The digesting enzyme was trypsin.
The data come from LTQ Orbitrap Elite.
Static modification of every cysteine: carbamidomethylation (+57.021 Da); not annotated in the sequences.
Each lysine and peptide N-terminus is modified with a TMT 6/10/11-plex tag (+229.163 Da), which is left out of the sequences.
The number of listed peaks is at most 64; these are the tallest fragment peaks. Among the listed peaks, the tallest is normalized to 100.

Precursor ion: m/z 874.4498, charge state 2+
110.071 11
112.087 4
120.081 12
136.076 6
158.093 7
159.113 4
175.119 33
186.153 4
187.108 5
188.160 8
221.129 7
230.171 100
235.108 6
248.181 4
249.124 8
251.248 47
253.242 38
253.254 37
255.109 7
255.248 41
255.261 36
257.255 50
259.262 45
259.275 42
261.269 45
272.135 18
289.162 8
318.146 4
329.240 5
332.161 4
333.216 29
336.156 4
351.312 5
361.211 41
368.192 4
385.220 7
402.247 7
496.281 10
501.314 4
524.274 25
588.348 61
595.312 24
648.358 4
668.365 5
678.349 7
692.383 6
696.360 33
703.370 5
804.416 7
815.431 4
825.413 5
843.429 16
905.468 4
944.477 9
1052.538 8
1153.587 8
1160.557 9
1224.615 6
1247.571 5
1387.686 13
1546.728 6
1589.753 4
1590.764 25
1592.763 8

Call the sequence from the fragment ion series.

The precursor has m/z 874.4498 and charge 2+, which gives a neutral mass of 1746.885 Da.

y series, reading in from the C-terminus, initial value water plus a proton (19.018):
y1 175.119: +156.101 = R
y2 289.162: +114.043 = N
y3 402.247: +113.085 = L/I
y4 501.314: +99.067 = V
y5 588.348: +87.034 = S
y6 703.370: +115.022 = D
y7 804.416: +101.046 = T
y8 905.468: +101.052 = T
y9 1052.538: +147.070 = F
y10 1153.587: +101.049 = T
y11 1224.615: +71.028 = A
y12 1387.686: +163.071 = Y
Mass difference, last y ion to MH+: 360.21 = M with the terminal +229.16

b fragments, read from the N-terminus, starting with one proton (1.007):
b1 361.211: +360.204 = M with the terminal +229.16
b2 524.274: +163.063 = Y
b3 595.312: +71.038 = A
b4 696.360: +101.048 = T
b5 843.429: +147.069 = F
b6 944.477: +101.048 = T
b8 1160.557: +216.080 = a gap that could be D + T, or E + S
b9 1247.571: +87.014 = S

The assignment is MYATFTTDSVLNR, and calculation gives its mass as 1746.881 Da. Caveat: nothing in these steps tells L from I.

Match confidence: confident
Peak labels:
* 230.171 = tag ion
* 588.348 = y5
* 361.211 = b1
* 175.119 = y1
* 696.360 = b4
* 333.216 = a1
* 524.274 = b2
* 595.312 = b3
* 272.135 = y2-NH3
* 843.429 = b5
* 1387.686 = y12
* 120.081 = imm F
* 496.281 = a2
* 944.477 = b6
* 1160.557 = b8
* 1153.587 = y10
* 289.162 = y2
* 1052.538 = y9
* 249.124 = internal TF
* 385.220 = y3-NH3
* 158.093 = y1-NH3
* 678.349 = b4-H2O
* 804.416 = y7
* 402.247 = y3
* 221.129 = internal TF-CO
* 136.076 = imm Y
* 235.108 = internal YA
* 1224.615 = y11
* 1247.571 = b9
* 825.413 = b5-H2O
* 703.370 = y6
* 668.365 = a4
* 187.108 = internal SV
* 159.113 = internal SV-CO
* 318.146 = internal YAT-H2O
* 336.156 = internal YAT
* 815.431 = a5
* 112.087 = imm R-NH3
* 501.314 = y4
* 905.468 = y8